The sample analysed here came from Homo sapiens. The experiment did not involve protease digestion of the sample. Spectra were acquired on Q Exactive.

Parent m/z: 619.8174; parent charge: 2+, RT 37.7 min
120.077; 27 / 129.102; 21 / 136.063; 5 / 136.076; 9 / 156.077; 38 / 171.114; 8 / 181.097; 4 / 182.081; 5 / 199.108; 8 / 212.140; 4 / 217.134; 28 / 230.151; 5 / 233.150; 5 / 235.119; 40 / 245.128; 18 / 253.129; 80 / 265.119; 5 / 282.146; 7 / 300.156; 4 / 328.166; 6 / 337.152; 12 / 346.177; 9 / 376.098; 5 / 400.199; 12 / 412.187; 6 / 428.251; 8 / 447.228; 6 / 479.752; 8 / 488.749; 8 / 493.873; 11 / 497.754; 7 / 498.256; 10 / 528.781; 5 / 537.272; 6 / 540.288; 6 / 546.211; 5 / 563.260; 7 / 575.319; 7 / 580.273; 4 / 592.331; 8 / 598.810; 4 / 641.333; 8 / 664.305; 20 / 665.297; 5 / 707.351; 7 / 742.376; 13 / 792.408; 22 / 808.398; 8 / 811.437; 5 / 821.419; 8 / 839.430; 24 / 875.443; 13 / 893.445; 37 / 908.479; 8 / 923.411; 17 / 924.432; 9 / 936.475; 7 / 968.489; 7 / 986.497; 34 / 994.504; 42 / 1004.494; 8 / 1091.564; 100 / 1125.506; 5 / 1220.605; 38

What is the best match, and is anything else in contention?
FPTTKTYFPH [99%]

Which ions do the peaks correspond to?
immonium Y (136.076) | y1 (156.077) | int(PT-CO) (171.114) | int(PT-H2O) (181.097) | int(PT) (199.108) | int(TK-H2O) (212.140) | a2 (217.134) | int(TK) (230.151) | y2-H2O (235.119) | b2 (245.128) | y2 (253.129) | int(TY) (265.119) | int(PTT-H2O) (282.146) | int(PTT) (300.156) | b3-H2O (328.166) | b3 (346.177) | y3 (400.199) | int(TYF) (412.187) | int(PTTK) (428.251) | b4 (447.228) | y8-H2O++ (488.749) | y8++ (497.754) | y9-H2O++ (537.272) | y4 (563.260) | b5 (575.319) | y5 (664.305) | y6 (792.408) | a7 (811.437) | b7-H2O (821.419) | b7 (839.430) | y7-H2O (875.443) | y7 (893.445) | b8-H2O (968.489) | b8 (986.497) | y8 (994.504) | y9 (1091.564)

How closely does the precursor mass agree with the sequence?
A theoretical m/z of 619.8139 puts the error at +5.7 ppm.